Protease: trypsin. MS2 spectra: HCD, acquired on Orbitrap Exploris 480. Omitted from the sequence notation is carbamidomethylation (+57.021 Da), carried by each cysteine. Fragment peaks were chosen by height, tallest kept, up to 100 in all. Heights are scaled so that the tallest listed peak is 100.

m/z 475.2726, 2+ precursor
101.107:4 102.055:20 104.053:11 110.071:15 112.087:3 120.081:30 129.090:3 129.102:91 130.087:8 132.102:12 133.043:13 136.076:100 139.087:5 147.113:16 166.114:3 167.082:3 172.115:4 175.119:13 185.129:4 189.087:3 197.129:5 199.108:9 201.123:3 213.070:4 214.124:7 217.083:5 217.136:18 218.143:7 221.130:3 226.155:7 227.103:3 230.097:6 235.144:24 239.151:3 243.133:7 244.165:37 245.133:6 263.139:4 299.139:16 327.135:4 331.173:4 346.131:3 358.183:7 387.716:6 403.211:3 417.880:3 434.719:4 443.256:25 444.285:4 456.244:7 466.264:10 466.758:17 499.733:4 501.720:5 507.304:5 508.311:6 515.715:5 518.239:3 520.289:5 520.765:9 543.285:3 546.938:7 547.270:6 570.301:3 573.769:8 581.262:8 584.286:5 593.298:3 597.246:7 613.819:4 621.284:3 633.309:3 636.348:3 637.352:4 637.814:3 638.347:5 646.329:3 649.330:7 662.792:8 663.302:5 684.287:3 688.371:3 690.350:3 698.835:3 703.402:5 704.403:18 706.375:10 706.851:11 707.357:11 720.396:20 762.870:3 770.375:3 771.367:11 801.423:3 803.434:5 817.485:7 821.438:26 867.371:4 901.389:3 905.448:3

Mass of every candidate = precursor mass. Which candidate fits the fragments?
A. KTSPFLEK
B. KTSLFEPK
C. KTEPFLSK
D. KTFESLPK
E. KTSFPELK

The answer is D. Totals of matched b and y ions: 4 for A, 6 for B, 5 for C, 8 for D and 5 for E.

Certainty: very strong
Fragment matches: a1 (101.107), immonium E (102.055), immonium F (120.081), y1-H2O (129.102), y1-NH3 (130.087), y1 (147.113), y2-H2O (226.155), y2 (244.165), y4 (444.285), parent-H2O 2+ (466.264), parent-NH3 2+ (466.758), b5 (593.298), b6-H2O (688.371), b6 (706.375), y6 (720.396), b7 (803.434), y7 (821.438)